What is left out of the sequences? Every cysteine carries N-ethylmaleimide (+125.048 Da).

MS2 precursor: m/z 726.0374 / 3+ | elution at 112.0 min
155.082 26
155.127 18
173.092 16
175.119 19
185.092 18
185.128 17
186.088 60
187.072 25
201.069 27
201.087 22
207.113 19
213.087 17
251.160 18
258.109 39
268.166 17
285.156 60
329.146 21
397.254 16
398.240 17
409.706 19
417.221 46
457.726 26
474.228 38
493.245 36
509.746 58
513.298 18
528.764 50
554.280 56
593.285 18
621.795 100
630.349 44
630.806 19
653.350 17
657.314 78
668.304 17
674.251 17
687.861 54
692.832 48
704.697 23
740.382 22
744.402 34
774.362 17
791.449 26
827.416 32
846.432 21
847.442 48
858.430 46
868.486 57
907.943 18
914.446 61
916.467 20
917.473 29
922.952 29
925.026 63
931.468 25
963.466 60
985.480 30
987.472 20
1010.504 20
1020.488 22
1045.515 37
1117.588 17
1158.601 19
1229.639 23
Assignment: K[Label:13C(6)15N(2)]NPDAFHEAIEMM[Oxidation]LQLEK[Label:13C(6)15N(2)]
Chance of being right: 0.65
Alternatives: K[Label:13C(6)15N(2)]NPDAFHEAIEM[Oxidation]MLQLEK[Label:13C(6)15N(2)] (prob. 0.25)
Peak labels, taking the likeliest candidate: 963.466 is y16²⁺, 509.746 is b9²⁺, 474.228 is b8²⁺, 1045.515 is y8, 931.468 is y16-CH4SO²⁺, 1229.639 is y10, 704.697 is parent-CH4SO³⁺, 1020.488 is y17²⁺, 916.467 is y7, 630.806 is b11²⁺, 409.706 is b7²⁺, 1158.601 is y9, 155.127 is y1, 251.160 is b2, 397.254 is y3

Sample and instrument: In terms of species, the sample is from Drosophila melanogaster. Conditions of this sample: strain: S2R+; material: cells; silac mix: Hakai knockdown (heavy) vs lacZ control knockdown (light), forward. Digestion of the proteins employed trypsin. Mass spectrometer Q Exactive Plus, fragmentation HCD.